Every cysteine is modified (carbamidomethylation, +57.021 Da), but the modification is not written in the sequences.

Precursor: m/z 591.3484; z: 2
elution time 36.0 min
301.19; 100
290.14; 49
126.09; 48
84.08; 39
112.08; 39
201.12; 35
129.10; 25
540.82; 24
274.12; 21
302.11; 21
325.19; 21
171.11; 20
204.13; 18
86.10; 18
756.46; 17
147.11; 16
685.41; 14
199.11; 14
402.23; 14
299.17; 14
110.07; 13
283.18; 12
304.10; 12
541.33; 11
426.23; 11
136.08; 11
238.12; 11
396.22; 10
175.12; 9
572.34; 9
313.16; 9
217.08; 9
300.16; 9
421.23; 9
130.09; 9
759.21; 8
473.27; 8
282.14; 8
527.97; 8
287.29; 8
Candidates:
1. TPGK[Acetyl]ALVATPGK (99%)
Formula: C53H92N14O16 | Backbone bonds with an ion: 10 of 11 | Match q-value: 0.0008 | Organism: Homo sapiens | Observed mass: 1180.682 Da | Peptide ends: one end was not made by the enzyme | Order not fixed by the main ion series: G3-K4
What each peak is:
K-NH3 immonium: 84.08
L/I immonium: 86.10
K(ac)-NH3 immonium: 126.09
y1-H2O: 129.10
y1-NH3: 130.09
y1: 147.11
a2: 171.11
b2: 199.11
y2: 204.13
b3-H2O: 238.12
y3-H2O: 283.18
int GK[Acetyl]A: 299.17
y3: 301.19
int PGK[Acetyl]: 325.19
int PGK[Acetyl]A: 396.22
y4: 402.23
b4: 426.23
y5: 473.27
y11 2+: 540.82
y6: 572.34
y7: 685.41
y8: 756.46

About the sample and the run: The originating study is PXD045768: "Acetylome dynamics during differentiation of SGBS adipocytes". Sample source (organism): Homo sapiens. Experimental condition: strain: SGBS; material: differentiating adipocytes (cells); treatment: adipogenic differentiation; extract: acetyl-lysine immunoaffinity enriched peptides. The peptides come from proteins digested with trypsin. Instrument of acquisition: Q Exactive HF.